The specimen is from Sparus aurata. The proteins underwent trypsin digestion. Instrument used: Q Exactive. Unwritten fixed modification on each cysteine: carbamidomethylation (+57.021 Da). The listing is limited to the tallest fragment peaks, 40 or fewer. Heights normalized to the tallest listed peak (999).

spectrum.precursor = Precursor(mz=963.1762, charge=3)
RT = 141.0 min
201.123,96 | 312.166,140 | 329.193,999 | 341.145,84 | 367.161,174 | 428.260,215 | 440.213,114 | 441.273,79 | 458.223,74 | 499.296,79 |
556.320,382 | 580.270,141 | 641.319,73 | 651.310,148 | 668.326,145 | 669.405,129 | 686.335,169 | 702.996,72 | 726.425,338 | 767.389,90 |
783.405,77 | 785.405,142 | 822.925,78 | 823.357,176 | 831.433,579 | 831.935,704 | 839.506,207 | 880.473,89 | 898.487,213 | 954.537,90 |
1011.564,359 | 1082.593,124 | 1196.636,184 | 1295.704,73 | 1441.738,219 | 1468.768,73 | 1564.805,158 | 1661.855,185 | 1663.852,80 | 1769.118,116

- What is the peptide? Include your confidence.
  {"EATGVEVVLINTPPGDVNAGDLGLGAVPGR": 0.99}

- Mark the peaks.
  y3 329.19
y4 428.26
y5 499.30
y6 556.32
y7 669.41
y8 726.43
y9 839.51
y10 954.54
y12 1082.59
y13 1196.64
y14 1295.70
y17 1564.81
y18 1661.86
y18^2 831.43
b5 458.22
b7 686.34
b8 785.41
b9 898.49
b10 1011.56
y3-NH3 312.17
y18-NH3^2 822.93
b4-H2O 341.15
b5-H2O 440.21
b7-H2O 668.33
b8-H2O 767.39
b9-H2O 880.47
PPGD internal 367.16
EVVL internal 441.27
PPGDVN internal 580.27
y18^2 M+1 831.94

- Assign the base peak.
  You are looking at y3 at m/z 329.193, which corresponds to the last 3 residues (PGR), charge 1+.

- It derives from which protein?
  Putative hydroxypyruvate isomerase (HYI, A0A671X8A8), residues 53 to 82.

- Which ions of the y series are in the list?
  y3, y4, y5, y6, y7, y8, y9, y10, y12, y13, y14, y17 and y18.

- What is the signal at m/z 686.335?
  That peak, m/z 686.335, is b7: the first 7 residues (EATGVEV), charge 1+.